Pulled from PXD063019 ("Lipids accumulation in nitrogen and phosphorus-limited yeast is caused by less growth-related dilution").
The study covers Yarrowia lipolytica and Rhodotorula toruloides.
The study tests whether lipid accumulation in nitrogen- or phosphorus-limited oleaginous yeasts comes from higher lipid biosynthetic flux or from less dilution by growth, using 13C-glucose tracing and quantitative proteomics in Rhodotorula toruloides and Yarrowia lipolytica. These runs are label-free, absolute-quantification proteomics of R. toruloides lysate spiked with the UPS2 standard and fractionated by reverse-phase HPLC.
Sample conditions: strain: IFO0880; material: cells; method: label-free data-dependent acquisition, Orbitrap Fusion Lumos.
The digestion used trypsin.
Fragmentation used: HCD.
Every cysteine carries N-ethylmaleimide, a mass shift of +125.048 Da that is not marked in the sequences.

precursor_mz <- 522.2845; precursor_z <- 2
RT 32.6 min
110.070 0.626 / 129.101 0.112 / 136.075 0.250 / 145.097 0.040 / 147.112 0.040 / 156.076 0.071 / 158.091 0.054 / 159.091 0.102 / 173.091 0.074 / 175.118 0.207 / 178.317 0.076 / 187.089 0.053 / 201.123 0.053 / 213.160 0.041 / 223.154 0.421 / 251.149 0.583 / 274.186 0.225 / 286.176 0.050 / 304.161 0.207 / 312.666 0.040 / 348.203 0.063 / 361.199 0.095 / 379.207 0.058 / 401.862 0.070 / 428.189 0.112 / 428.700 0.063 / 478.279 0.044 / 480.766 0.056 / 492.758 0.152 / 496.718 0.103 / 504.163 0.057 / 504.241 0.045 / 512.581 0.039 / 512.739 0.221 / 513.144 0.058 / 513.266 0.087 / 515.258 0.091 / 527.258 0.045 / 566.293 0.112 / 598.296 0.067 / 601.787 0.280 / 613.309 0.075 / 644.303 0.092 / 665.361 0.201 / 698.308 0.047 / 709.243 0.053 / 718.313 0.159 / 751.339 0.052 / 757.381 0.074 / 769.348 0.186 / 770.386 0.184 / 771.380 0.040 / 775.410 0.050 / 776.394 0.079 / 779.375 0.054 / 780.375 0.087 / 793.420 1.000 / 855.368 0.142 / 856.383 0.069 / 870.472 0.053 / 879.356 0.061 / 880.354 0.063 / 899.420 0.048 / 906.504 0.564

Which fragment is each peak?
175.118	y1 +R
274.186	y2 +V
566.293	y4 +YE
665.361	y5 +V
793.420	y6 +Q
906.504	y7 +L
251.149	b2 +HL
379.207	b3 +Q
478.279	b4 +V
770.386	b6 +YE
158.091	y1-NH3
775.410	y6-H2O
776.394	y6-NH3
361.199	b3-H2O
312.666	b5-NH3^2
223.154	a2
110.070	imm(H)
136.075	imm(Y)

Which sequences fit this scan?
HLQVYEVR
Match confidence: 99%
Likely interfering peptide: GSSHTIDALPLHHGANGDER/4 at m/z 521.75, with y2 304.161, b7 698.308, y7 718.313, b8 769.348, y8 855.368